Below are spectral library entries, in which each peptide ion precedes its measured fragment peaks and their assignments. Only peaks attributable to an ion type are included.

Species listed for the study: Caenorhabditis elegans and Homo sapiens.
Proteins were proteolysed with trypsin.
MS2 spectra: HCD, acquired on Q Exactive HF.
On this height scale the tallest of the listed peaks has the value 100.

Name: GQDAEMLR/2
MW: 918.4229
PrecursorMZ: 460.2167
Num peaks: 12
84.044 23 immonium E-H2O
86.096 100 immonium L/I
88.039 14 immonium D
102.055 22 immonium E
158.092 9 a2
169.060 25 b2-NH3
175.118 42 y1
186.087 18 b2
288.203 17 y2
419.241 13 y3
619.323 16 y5
734.349 15 y6
How sure: confident

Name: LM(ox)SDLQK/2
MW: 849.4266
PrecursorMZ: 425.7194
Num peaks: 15
84.044 8 immonium Q-NH3
84.081 18 immonium K-NH3
86.096 100 immonium L/I
101.071 8 immonium Q
129.102 26 y1-H2O
130.086 11 y1-NH3
147.112 21 y1
197.128 6 b2-CH4SO
257.161 2 y2-H2O
258.144 6 y2-NH3
261.125 5 b2
275.171 3 y2
388.253 4 y3
463.187 2 b4
590.315 6 y5
How sure: confident

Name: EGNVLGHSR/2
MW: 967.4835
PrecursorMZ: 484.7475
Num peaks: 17
72.081 41 immonium V
84.044 18 immonium E-H2O
86.096 14 immonium L/I
87.055 25 immonium N
102.055 14 a1
110.071 100 immonium H
169.060 19 b2-H2O
175.118 32 y1
195.088 12 int. GH
225.098 12 int. HS
262.150 15 y2
283.103 41 b3-H2O
301.114 26 b3
354.176 24 b7++
382.174 9 b4-H2O
456.230 73 y4
569.313 53 y5
How sure: confident